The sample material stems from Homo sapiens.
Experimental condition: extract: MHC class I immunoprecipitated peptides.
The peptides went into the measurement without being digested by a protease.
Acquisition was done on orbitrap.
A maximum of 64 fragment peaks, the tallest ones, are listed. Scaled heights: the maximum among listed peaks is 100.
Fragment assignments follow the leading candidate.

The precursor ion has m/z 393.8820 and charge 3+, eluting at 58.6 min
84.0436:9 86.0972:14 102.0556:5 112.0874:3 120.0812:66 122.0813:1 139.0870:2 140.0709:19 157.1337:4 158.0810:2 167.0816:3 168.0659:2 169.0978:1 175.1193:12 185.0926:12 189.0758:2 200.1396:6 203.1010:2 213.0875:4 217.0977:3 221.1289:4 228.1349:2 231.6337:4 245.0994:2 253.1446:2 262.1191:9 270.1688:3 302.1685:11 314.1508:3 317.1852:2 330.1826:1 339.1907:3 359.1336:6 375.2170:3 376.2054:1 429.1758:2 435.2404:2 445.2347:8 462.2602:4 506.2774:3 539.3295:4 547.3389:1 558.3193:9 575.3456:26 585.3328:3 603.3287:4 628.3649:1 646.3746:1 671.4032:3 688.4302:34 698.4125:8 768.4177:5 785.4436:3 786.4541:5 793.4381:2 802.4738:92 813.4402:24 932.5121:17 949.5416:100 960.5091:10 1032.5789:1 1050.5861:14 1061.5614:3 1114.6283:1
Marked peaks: 949.5416 [y7] | 802.4738 [y6] | 120.0812 [F immonium] | 688.4302 [y5] | 575.3456 [y4] | 932.5121 [y7-NH3] | 1050.5861 [y8] | 86.0972 [L/I immonium] | 175.1193 [y1] | 84.0436 [E-H2O immonium] | 558.3193 [y4-NH3] | 262.1191 [internal FN] | 445.2347 [y3-NH3] | 200.1396 [internal NI-CO] | 102.0556 [a1] | 213.0875 [b2-H2O] | 462.2602 [y3] | 231.6337 [y3++] | 112.0874 [R-NH3 immonium] | 785.4436 [y6-NH3] | 671.4032 [y5-NH3] | 203.1010 [a2] | 228.1349 [internal NI] | 317.1852 [y7+++] | 1032.5789 [y8-H2O]
Peptide: ETFNIIMRR
Match probability: 99%
Lower-ranked matches: none in contention
PTMs: none
Calculated mass: 1178.6230 Da
Precursor error: +1.0 ppm
Intensity explained: 73%
Cleavages seen: 7 of 8
Protein's organism: Homo sapiens
Observed mass: 1178.624 Da